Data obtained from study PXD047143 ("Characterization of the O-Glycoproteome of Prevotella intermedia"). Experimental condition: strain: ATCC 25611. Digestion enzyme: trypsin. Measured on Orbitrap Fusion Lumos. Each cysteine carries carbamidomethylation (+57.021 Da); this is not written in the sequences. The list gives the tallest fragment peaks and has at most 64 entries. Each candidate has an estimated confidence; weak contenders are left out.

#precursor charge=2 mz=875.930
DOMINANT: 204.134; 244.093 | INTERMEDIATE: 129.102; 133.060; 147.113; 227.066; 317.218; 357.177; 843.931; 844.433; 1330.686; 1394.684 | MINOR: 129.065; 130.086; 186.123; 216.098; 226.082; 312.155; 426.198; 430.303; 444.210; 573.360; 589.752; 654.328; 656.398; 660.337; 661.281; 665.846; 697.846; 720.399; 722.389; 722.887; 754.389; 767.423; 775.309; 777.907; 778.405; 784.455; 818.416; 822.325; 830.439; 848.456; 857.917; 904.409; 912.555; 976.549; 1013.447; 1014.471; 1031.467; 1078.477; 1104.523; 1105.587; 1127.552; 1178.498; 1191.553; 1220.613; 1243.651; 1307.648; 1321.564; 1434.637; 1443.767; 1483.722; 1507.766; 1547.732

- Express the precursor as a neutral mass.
  1749.845 Da = 2 × (m/z − 1.00728).

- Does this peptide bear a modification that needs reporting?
  Yes, the peptide has oxidation on M10 and methylation on E11.

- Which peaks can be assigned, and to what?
  147.113 = y1 | 204.134 = y2 | 317.218 = y3 | 430.303 = y4 | 573.360 = y5 | 720.399 = y6 | 848.456 = y7 | 976.549 = y8 | 1105.587 = y9 | 1220.613 = y10 | 1307.648 = y11 | 654.328 = y11(2+) | 1394.684 = y12 | 697.846 = y12(2+) | 1507.766 = y13 | 754.389 = y13(2+) | 818.416 = y14(2+) | 244.093 = b2 | 357.177 = b3 | 444.210 = b4 | 775.309 = b7 | 1031.467 = b9 | 1178.498 = b10 | 589.752 = b10(2+) | 1321.564 = b11 | 661.281 = b11(2+) | 1434.637 = b12 | 1547.732 = b13 | 129.102 = y1-H2O | 130.086 = y1-NH3 | 186.123 = y2-H2O | 656.398 = y6-CH4SO | 784.455 = y7-CH4SO | 830.439 = y7-H2O | 912.555 = y8-CH4SO | 1243.651 = y11-CH4SO | 1330.686 = y12-CH4SO | 665.846 = y12-CH4SO(2+) | 1443.767 = y13-CH4SO | 722.389 = y13-CH4SO(2+) | 226.082 = b2-H2O | 227.066 = b2-NH3 | 426.198 = b4-H2O | 1013.447 = b9-H2O | 1483.722 = b13-CH4SO | 216.098 = a2 | 843.931 = parent-CH4SO(2+) | 722.887 = y13-CH4SO(2+)+i | 844.433 = parent-CH4SO(2+)+i

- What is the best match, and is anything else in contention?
  DQLSSDEKQM(+15.99)E(+14.02)LIGK
Estimated probability: 90%

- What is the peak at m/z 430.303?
  The peak at m/z 430.303 comes from y4, that is, the last 4 residues (LIGK), charge 1+.